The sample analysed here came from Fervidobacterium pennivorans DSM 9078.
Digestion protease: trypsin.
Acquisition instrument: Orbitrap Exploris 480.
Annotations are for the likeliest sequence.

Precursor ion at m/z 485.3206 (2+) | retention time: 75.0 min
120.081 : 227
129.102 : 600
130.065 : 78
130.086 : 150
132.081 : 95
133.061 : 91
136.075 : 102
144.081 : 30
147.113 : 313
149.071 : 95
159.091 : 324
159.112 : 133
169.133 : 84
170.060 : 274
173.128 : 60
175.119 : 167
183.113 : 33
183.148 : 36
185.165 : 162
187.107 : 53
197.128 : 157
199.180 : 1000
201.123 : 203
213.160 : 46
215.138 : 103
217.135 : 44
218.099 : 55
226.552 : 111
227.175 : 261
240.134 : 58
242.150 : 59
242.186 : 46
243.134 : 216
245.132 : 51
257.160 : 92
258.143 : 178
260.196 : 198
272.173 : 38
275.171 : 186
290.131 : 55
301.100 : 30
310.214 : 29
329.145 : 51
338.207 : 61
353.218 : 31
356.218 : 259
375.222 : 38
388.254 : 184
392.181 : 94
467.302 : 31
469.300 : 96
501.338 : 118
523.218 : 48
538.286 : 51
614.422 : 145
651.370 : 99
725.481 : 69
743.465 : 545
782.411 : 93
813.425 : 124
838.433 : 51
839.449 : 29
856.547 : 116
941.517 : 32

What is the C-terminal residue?
Lysine, symbol K.

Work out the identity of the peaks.
129.10 = y1-H2O | 130.09 = y1-NH3 | 147.11 = y1 | 199.18 = a2 | 215.14 = IE-CO internal | 227.18 = b2 | 242.15 = LQ internal | 243.13 = IE internal | 257.16 = y2-H2O | 258.14 = y2-NH3 | 275.17 = y2 | 338.21 = b3-H2O | 356.22 = b3 | 388.25 = y3 | 469.30 = b4 | 501.34 = y4 | 614.42 = y5 | 743.47 = y6 | 856.55 = y7

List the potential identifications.
LIELLLQK (0.99)
Probable co-eluting peptide: WMLYDIK/2 at m/z 484.75, with 260.20 = y2 | 375.22 = y3 | 538.29 = y4 | 651.37 = y5 | 782.41 = y6